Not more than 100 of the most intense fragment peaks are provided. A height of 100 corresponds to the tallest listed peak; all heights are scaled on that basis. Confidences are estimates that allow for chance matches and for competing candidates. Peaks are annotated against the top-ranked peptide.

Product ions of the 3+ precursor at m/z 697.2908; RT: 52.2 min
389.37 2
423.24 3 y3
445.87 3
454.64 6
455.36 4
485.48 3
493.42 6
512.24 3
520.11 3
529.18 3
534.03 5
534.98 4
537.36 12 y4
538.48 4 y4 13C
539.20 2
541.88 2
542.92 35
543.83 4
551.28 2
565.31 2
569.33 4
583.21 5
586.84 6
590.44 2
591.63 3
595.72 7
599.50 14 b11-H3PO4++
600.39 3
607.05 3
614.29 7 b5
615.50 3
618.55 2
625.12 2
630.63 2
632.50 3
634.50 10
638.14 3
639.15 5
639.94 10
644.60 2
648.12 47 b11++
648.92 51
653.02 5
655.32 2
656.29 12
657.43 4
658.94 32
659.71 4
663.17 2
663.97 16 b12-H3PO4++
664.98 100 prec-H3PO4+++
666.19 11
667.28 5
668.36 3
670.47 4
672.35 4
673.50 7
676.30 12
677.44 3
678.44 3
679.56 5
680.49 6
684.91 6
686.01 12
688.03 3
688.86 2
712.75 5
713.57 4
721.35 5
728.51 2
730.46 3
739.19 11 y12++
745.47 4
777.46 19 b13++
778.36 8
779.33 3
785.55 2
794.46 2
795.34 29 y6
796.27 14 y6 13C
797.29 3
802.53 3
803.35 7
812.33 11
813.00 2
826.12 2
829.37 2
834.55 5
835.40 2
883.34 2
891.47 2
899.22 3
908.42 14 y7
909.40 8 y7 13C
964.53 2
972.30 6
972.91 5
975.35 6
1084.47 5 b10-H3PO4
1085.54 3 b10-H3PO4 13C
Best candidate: NRDVEMGNS[Phospho]VIEENEM[Oxidation]K [confident]
Modified residues: phosphorylation on S9 and oxidation on M16
Molecular formula: C79H133N24O36PS2
Calculated monoisotopic mass: 2088.8493 Da
Precursor mass error: +0.6 ppm
Bonds covered: 5 of 16
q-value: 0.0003

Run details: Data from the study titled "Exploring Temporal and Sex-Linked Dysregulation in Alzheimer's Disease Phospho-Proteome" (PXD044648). Sample species: Mus musculus. Recorded for this sample: material: hippocampus; time: 9 months of age; extract: TiO2-enriched phosphopeptides. Digest: trypsin. MS/MS on LTQ Orbitrap Elite, fragmentation by CID. MS2 resolution: low (0.5 m/z tolerance).